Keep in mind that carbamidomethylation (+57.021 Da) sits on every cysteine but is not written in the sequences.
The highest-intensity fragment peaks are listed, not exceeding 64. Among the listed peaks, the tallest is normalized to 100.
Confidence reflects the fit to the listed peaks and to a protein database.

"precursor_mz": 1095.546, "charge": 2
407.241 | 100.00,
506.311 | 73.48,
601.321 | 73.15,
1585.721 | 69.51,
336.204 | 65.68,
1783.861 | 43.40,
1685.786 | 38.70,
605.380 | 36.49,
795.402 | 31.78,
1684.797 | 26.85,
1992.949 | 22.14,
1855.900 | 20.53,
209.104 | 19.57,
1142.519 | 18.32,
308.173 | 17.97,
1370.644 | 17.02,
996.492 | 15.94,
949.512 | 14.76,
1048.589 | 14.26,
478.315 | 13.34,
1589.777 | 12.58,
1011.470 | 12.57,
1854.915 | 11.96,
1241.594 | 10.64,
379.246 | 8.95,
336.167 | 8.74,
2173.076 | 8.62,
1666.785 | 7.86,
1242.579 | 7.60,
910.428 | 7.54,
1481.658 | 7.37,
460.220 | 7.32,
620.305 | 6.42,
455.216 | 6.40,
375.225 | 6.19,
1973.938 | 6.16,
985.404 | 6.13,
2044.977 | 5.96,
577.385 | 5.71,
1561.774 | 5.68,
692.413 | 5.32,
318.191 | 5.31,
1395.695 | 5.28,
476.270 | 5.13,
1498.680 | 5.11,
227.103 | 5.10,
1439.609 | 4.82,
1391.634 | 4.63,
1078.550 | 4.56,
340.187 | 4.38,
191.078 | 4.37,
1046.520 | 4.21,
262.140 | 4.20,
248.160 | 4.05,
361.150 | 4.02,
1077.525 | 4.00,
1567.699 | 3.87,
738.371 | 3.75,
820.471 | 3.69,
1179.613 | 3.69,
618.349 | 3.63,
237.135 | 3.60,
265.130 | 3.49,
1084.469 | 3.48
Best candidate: VVHAVVSQEVMTDGHPEIDK
Estimated confidence: almost certain
Elemental formula: C94H152N26O32S
Calculated monoisotopic mass: 2189.0787 Da
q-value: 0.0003
Precursor neutral mass: 2189.077 Da
Assignments: 209.104 (int HA) | 227.103 (int PE) | 237.135 (int VH) | 262.140 (y2+) | 308.173 (int VHA) | 318.191 (b3-H2O+) | 336.204 (b3+) | 340.187 (int PEI) | 375.225 (y3+) | 379.246 (a4+) | 407.241 (b4+) | 455.216 (int PEID) | 478.315 (a5+) | 506.311 (b5+) | 577.385 (a6+) | 601.321 (y5+) | 605.380 (b6+) | 692.413 (b7+) | 738.371 (y6+) | 795.402 (y7+) | 820.471 (b8+) | 910.428 (y8+) | 949.512 (b9+) | 996.492 (y18++) | 1011.470 (y9+) | 1048.589 (b10+) | 1142.519 (y10+) | 1179.613 (b11+) | 1241.594 (y11+) | 1370.644 (y12+) | 1395.695 (b13+) | 1481.658 (y13-NH3+) | 1498.680 (y13+) | 1561.774 (a15+) | 1567.699 (y14-H2O+) | 1585.721 (y14+) | 1589.777 (b15+) | 1666.785 (y15-H2O+) | 1684.797 (y15+) | 1783.861 (y16+) | 1854.915 (y17+) | 1973.938 (y18-H2O+)

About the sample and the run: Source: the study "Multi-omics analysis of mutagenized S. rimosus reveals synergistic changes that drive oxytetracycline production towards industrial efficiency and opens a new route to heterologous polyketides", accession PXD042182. Sample: Streptomyces rimosus subsp. rimosus. Multi-omics comparison of wild-type Streptomyces rimosus with a classical-mutagenesis oxytetracycline hyperproducer, and a derivative in which the oxytetracycline cluster was deleted, grown in mannitol minimal medium. Label-free proteomes were taken during the oxytetracycline production phase (24 h) in biological triplicates. The runs here are MaxQuant peak-list partitions that each contain spectra from all samples. Experimental condition: material: cells. Protein digestion was performed with trypsin. Run on Q Exactive HF. The peak lists were processed by MaxQuant, which moves fragments of known charge to their 1+ m/z.